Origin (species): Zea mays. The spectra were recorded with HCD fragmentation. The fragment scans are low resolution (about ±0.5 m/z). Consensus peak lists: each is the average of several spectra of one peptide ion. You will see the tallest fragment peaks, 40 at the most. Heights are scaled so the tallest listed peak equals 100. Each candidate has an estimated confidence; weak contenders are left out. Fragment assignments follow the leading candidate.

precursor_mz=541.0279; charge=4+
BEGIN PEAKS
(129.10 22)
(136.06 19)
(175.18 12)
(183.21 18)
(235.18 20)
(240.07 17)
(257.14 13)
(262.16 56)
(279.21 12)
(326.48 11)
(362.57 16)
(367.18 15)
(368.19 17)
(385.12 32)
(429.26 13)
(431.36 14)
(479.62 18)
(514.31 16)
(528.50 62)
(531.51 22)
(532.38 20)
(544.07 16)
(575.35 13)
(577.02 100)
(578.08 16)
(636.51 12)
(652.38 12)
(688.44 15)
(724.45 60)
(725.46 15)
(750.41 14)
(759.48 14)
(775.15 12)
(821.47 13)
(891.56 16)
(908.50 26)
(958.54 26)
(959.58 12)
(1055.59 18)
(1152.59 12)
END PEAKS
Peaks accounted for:
* 175.18 = y1+
* 262.16 = y2+
* 514.31 = y4+
* 724.45 = y6+
* 431.36 = y7++
* 958.54 = y8+
* 1055.59 = y9+
* 528.50 = y9++
* 1152.59 = y10+
* 577.02 = y10++
* 257.14 = b2+
* 652.38 = b6+
* 775.15 = y16-H2O++
* 240.07 = b2-NH3+
* 367.18 = b3-H2O+
* 368.19 = b3-NH3+
* 385.12 = y10+++ or b3+
* 725.46 = y6+ M+1
* 959.58 = y8+ M+1
Matches:
1) QQQPIGAGTGAPPPHPLHDSR, 0.99
Modifications: none; Elemental formula: C93H145N31O29; Residues whose order the peaks leave open: Q3-G6, A7-A11, P16-L17, H18-D19